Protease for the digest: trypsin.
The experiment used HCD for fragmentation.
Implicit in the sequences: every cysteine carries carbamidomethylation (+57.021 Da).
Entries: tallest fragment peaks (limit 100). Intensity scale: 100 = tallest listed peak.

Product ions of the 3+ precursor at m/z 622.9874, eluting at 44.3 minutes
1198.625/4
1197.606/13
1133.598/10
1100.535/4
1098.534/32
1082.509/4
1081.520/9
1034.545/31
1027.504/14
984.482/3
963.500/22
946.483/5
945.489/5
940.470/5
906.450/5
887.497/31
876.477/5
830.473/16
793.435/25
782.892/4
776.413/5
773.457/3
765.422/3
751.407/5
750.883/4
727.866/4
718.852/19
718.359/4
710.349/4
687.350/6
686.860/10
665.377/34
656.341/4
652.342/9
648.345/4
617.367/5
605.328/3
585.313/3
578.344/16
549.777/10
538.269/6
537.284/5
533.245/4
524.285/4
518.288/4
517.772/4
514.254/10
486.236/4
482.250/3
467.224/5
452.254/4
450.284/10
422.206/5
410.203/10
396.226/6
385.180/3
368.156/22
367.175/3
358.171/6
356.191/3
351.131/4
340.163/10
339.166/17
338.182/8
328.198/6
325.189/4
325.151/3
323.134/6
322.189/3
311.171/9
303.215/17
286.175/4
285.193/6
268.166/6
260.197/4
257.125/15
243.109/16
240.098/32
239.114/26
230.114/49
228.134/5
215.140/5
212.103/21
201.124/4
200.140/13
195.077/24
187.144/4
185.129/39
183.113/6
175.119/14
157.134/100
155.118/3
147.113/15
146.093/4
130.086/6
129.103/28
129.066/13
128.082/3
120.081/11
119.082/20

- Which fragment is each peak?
  imm. F at 120.081, y1-H2O at 129.103, y1-NH3 at 130.086, y1 at 147.113, a2 at 157.134, b2 at 185.129, b3-H2O at 268.166, b3 at 286.175, y2 at 303.215, TQQ-H2O internal at 340.163, QQV internal at 356.191, TQQ internal at 358.171, b4-H2O at 396.226, y3 at 450.284, y8 2+ at 514.254, y9-CH4SO 2+ at 517.772, b5-H2O at 524.285, y9 2+ at 549.777, y4 at 578.344, y5-NH3 at 648.345, b6-H2O at 652.342, y5 at 665.377, y12-H2O 2+ at 718.359, y12-NH3 2+ at 718.852, b7-H2O at 751.407, y6-NH3 at 776.413, y13-NH3 2+ at 782.892, y6 at 793.435, y7-CH4SO at 876.477, y7 at 940.470, y8-CH4SO at 963.500, y8 at 1027.504, y9-CH4SO at 1034.545, y9-NH3 at 1081.520, y9 at 1098.534, y10 at 1197.606

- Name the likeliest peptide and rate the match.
  1. ALTQQQVASM[+15.9949]QSQFRK (prob. 99%)

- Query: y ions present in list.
  y1, y2, y3, y4, y5, y6, y7, y8, y9 and y10.

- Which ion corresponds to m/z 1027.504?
  The signal at m/z 1027.504 is annotated y8: the last 8 residues (SMQSQFRK), charge 1+.